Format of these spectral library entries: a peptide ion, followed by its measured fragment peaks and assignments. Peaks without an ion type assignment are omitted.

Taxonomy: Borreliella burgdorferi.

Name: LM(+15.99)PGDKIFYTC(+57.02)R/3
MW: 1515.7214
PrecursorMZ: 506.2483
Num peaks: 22
120.0811 8 Imm-F
136.0760 7 Imm-Y
175.1194 8 y1
197.1289 7 b2-64
233.1291 8 a2
261.1263 20 b2
270.1091 16 internal PGD
398.2045 28 internal PGDK
436.1981 15 y3
494.2603 4 y7(2+)
511.2892 13 internal PGDKI
580.2837 9 y9(2+)
599.2623 34 y4
619.8055 5 y10-18(2+)
620.3026 5 y10-17(2+)
628.8099 75 y10(2+)
658.3569 6 internal PGDKIF
746.3309 100 y5
859.4149 48 y6
987.5100 11 y7
1102.5374 7 y8
1159.5580 14 y9
Estimated probability: 0.99